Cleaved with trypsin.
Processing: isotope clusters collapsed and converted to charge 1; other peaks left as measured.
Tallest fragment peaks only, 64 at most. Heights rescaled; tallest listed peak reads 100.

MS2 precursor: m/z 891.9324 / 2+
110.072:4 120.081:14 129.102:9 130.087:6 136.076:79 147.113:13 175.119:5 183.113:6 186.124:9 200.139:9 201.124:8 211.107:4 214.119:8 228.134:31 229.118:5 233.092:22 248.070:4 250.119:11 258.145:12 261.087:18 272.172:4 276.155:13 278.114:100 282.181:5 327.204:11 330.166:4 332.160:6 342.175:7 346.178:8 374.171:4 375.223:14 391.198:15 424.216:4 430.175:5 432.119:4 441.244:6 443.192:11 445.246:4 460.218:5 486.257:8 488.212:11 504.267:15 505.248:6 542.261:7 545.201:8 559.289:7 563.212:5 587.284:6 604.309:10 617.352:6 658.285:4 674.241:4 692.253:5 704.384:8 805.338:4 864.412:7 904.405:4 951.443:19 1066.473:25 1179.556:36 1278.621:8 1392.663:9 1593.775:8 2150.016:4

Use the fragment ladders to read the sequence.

Since the precursor at m/z 891.9324 has charge 2+, its neutral mass is 1781.850 Da.

y series, reading in from the C-terminus, initial value water plus a proton (19.018):
y1 147.113: +128.095 = K
y2 276.155: +129.042 = E
y3 375.223: +99.068 = V
y4 504.267: +129.044 = E
y5 617.352: +113.085 = L/I
y6 704.384: +87.032 = S
y7 864.412: +160.028 = C(+57.02)
y8 951.443: +87.031 = S
y9 1066.473: +115.030 = D
y10 1179.556: +113.083 = L/I
y11 1278.621: +99.065 = V
y12 1392.663: +114.042 = N
Step from the final y ion to the whole peptide (MH+): 390.19 = an unread stretch

b series read N-terminus first; origin at a proton (1.007):
b2 278.114: +277.107 = possibly N + Y (order not shown)
b3 391.198: +113.084 = L/I
b5 604.309: +213.111 = possibly G + R, or N + V (order not shown)

These singly charged ions give only part of the sequence: (277.107 Da)LNVLDSC(cam)SLEVEK. Mass does not tell L from I, so L stands for either.

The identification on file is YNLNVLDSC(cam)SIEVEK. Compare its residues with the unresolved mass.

277.107: YN, 277.106 by calculation
Its calculated mass is 1781.851 Da, and the precursor gives 1781.850.

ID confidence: almost certain
Explained peaks:
  129.102 y1-H2O+
  130.087 y1-NH3+
  136.076 imm. Y
  147.113 y1+
  183.113 internal SI-H2O
  186.124 internal NV-CO
  200.139 internal NL-CO
  201.124 internal SI
  214.119 internal NV
  228.134 internal NL
  229.118 internal LD
  248.070 internal SC(cam)
  250.119 a2+
  258.145 y2-H2O+
  261.087 b2-NH3+
  276.155 y2+
  278.114 b2+
  327.204 internal LNV
  330.166 internal SIE
  342.175 internal NLN
  374.171 b3-NH3+
  375.223 y3+
  391.198 b3+
  441.244 internal NLNV
  486.257 y4-H2O+
  488.212 b4-NH3+
  504.267 y4+
  587.284 b5-NH3+
  604.309 b5+
  617.352 y5+
  704.384 y6+
  864.412 y7+
  951.443 y8+
  1066.473 y9+
  1179.556 y10+
  1278.621 y11+
  1392.663 y12+